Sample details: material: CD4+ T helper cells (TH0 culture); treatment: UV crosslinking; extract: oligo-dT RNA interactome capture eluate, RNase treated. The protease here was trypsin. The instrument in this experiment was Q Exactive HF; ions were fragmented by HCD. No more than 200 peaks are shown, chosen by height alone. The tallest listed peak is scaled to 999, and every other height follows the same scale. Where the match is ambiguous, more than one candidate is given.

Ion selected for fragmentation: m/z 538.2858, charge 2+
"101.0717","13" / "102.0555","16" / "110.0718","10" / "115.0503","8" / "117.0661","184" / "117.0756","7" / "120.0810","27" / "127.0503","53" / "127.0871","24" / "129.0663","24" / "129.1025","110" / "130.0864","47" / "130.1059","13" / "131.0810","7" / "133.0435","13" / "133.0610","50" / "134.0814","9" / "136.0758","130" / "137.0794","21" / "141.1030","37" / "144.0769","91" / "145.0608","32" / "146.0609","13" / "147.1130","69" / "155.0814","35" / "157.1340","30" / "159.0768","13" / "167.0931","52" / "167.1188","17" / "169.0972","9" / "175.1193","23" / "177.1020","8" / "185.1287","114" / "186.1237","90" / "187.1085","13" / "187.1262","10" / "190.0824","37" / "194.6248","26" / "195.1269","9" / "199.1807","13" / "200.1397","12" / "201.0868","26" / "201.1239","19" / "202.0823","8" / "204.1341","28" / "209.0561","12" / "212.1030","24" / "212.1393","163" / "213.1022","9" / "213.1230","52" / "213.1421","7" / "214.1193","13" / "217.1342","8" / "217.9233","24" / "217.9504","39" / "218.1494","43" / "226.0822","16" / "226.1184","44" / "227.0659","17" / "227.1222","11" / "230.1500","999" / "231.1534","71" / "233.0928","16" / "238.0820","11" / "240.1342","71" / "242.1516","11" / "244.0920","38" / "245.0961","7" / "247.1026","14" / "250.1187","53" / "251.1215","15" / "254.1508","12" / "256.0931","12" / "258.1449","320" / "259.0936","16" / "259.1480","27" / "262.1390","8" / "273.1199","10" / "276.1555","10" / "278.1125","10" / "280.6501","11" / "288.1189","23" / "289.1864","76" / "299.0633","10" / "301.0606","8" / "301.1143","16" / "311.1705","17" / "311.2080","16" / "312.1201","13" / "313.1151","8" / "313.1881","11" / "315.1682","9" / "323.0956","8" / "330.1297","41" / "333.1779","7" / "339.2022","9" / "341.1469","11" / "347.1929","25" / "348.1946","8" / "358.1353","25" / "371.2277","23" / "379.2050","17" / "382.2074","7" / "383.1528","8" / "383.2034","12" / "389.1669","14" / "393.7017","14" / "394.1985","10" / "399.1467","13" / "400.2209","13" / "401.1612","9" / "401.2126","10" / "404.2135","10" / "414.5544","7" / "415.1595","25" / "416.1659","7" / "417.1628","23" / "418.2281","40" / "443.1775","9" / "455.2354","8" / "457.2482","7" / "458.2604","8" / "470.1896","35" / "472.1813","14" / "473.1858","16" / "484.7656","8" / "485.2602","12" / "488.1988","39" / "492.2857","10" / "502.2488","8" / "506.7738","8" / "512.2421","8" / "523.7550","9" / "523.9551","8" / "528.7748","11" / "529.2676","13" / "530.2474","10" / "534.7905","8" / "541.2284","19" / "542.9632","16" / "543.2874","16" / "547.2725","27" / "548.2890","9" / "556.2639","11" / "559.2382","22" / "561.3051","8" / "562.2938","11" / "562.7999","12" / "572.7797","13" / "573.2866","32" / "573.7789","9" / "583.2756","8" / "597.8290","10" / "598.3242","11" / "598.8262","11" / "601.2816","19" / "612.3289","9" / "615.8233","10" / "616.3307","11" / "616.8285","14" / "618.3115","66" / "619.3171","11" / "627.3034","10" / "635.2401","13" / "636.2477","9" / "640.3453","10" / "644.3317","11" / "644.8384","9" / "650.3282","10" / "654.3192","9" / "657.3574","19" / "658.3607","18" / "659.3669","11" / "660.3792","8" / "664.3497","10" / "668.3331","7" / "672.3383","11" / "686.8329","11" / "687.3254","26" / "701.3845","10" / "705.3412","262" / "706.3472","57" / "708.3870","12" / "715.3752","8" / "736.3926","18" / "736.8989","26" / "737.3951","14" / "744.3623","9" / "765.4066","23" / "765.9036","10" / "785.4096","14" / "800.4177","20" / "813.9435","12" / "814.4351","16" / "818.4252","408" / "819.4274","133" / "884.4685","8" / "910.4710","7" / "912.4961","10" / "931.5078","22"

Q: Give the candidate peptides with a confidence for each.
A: (cam)-SLLSAEEAAK
How sure: fairly high, 85%
Competing matches: nothing close

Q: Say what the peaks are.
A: 102.0555 -> immonium E | 117.0661 -> a1 | 129.1025 -> y1-H2O | 130.0864 -> y1-NH3 | 130.1059 -> y1-H2O isotope | 131.0810 -> int SA-CO | 145.0608 -> b1 | 147.1130 -> y1 | 159.0768 -> int SA | 200.1397 -> y2-H2O | 201.0868 -> int AE | 201.1239 -> y2-NH3 | 218.1494 -> y2 | 230.1500 -> a2 | 231.1534 -> a2 isotope | 240.1342 -> b2-H2O | 258.1449 -> b2 | 259.0936 -> int EE | 259.1480 -> b2 isotope | 288.1189 -> int SAE | 289.1864 -> y3 | 312.1201 -> int AEE-H2O | 330.1297 -> int AEE | 371.2277 -> b3 | 400.2209 -> y4-H2O | 417.1628 -> int SAEE | 418.2281 -> y4 | 457.2482 -> y9-H2O++ | 458.2604 -> b4 | 529.2676 -> y5-H2O | 530.2474 -> y5-NH3 | 547.2725 -> y5 | 601.2816 -> y6-NH3 | 618.3115 -> y6 | 619.3171 -> y6 isotope | 687.3254 -> y7-H2O | 705.3412 -> y7 | 706.3472 -> y7 isotope | 800.4177 -> y8-H2O | 818.4252 -> y8 | 819.4274 -> y8 isotope | 931.5078 -> y9

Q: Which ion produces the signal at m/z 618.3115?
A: The ion observed at m/z 618.3115 is y6. It represents the last 6 residues (AEEAAK), charge 1+.

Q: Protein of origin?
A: Staphylococcal nuclease domain-containing protein 1 (SND1, Q7KZF4), residues 642 to 651.

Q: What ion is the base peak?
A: mz=230.1500; ion=a2; description=the first 2 residues (SL), charge 1+, minus CO

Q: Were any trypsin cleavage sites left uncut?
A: Zero.